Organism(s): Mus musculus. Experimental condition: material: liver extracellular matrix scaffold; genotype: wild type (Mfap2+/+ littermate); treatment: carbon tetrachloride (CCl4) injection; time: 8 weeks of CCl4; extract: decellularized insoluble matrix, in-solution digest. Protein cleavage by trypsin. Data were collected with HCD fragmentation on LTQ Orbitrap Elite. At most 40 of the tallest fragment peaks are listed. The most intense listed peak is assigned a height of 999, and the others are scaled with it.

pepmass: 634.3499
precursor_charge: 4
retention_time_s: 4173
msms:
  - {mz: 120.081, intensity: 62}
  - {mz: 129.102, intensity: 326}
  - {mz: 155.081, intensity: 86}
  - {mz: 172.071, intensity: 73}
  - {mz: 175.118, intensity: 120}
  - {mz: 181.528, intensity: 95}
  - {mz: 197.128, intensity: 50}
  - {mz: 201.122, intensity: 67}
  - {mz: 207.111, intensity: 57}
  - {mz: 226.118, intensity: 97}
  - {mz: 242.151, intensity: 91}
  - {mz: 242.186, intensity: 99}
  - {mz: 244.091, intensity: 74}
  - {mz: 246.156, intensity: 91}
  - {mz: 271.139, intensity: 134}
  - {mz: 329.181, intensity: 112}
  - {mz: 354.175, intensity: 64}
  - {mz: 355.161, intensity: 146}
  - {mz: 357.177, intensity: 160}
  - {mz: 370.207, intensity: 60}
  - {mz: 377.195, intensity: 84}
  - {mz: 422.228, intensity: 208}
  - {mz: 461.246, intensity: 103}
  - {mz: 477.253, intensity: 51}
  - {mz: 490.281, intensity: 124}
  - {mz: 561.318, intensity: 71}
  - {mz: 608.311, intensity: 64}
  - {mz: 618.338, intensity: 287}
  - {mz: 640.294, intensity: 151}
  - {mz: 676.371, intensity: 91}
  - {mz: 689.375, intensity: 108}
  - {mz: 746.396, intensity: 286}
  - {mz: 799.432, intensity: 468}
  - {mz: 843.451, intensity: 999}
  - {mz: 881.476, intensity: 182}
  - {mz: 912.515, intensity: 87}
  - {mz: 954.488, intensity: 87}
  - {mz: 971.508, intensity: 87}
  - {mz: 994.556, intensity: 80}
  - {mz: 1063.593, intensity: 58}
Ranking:
1) LKPEQLGDISVGNVLQPGAGAIMAR | 99%
Modifications: none | Calculated mass: 2533.3686 Da | Bond coverage: 14 of 24 | Organism: Mus musculus | Neutral mass: 2533.370 Da
Fragment annotation: {"y9+": 843.451, "y6+": 618.338, "y8+": 746.396, "y9++": 422.228, "b8+": 881.476, "internal-PEQLGD": 640.294, "internal-PEQ": 355.161, "internal-VGN": 271.139, "y4+": 490.281, "y1+": 175.118, "y7+": 689.375, "b2+": 242.186, "internal-QP": 226.118, "internal-QL": 242.151, "y2+": 246.156, "b13++": 676.371, "y10-NH3+": 954.488, "y10+": 971.508, "internal-PG": 155.081, "y3+": 377.195, "b9+": 994.556, "internal-GN": 172.071, "y5+": 561.318, "internal-IS": 201.122, "internal-QPGA": 354.175, "internal-VGNV": 370.207}